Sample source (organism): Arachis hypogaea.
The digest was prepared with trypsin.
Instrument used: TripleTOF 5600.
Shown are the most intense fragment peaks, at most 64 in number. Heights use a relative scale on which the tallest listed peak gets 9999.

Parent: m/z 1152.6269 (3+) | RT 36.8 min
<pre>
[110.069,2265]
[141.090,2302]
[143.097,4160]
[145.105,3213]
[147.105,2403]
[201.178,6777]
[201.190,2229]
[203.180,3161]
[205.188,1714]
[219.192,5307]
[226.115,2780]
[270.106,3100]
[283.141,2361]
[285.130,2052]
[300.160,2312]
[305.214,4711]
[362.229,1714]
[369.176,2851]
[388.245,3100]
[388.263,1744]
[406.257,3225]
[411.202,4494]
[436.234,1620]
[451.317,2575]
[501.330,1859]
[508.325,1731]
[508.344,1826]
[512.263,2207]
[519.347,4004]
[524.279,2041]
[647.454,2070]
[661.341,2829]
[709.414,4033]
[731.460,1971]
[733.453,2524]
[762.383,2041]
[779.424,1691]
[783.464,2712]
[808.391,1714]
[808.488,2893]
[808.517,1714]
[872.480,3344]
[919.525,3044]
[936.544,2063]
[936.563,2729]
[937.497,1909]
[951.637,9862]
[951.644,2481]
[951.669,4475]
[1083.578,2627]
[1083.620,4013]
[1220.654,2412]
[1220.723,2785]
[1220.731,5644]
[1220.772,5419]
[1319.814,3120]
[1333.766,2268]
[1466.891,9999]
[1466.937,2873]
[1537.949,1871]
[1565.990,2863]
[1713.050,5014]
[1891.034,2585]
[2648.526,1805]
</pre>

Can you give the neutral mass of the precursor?
3454.859 Da, i.e. (m/z − 1.00728) × 3.

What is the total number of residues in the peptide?
Its length is 23 residues.

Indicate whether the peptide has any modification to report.
Yes, list an iTRAQ 8-plex tag on the N-terminus, an iTRAQ 8-plex tag on K3 and an iTRAQ 8-plex tag on K23.

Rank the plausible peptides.
[iTRAQ8plex]-TLK[iTRAQ8plex]PGDVFVFPQGQLHFQVNSGK[iTRAQ8plex] (0.99)

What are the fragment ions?
1466.891 [b8], 1220.731 [b6], 1713.050 [b10], 305.214 [intact tag], 411.202 [internal-PQGQ], 709.414 [y4], 1083.620 [y7], 519.347 [b2], 872.480 [y13++], 406.257 [b1], 1319.814 [b7], 919.525 [y6-NH3], 808.488 [y5], 369.176 [internal-PGDV], 661.341 [internal-PQGQLH], 783.464 [b9++], 1891.034 [y14], 451.317 [y1], 951.644 [b3], 1220.654 [y8], 283.141 [internal-PQG], 1333.766 [y9], 110.069 [imm. H], 512.263 [internal-HFQV], 936.544 [y6], 937.497 [y14-NH3++], 501.330 [b2-H2O], 508.344 [y2], 2648.526 [b18], 436.234 [internal-GQLH]

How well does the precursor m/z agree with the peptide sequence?
The mass error is -26.2 ppm, as the calculated m/z is 1152.6571.

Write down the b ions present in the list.
b1, b2, b3, b6, b7, b8, b9, b10 and b18.

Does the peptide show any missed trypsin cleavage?
The peptide contains none.

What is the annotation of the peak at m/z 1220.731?
That peak, m/z 1220.731, is b6: the first 6 residues (TLKPGD), charge 1+.